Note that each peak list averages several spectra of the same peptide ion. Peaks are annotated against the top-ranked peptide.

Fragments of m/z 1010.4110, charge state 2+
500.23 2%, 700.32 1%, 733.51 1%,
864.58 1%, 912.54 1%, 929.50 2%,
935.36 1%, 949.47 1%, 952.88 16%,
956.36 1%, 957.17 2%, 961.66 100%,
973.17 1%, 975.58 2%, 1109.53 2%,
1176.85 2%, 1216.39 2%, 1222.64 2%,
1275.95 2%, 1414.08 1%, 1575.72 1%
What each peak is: 500.23 [b4]; 700.32 [b6-H3PO4]; 733.51 [y7]; 929.50 [b8-H3PO4]; 961.66 [prec-H3PO4^2]; 975.58 [y9-H2O]; 1575.72 [b14-H3PO4]
Match: NRNDMS[Phospho]NDEMLTGDSIK [98%]
Molecular formula: C75H127N24O35PS2
Intensity explained: 75%
Backbone bonds with an ion: 2 of 16
Order not shown by the fragments: N1-D4, M5-M10, L11-K17

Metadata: Derived from Plasmodium falciparum. MS/MS fragmentation: CID. The fragment scans are low resolution (about ±0.5 m/z).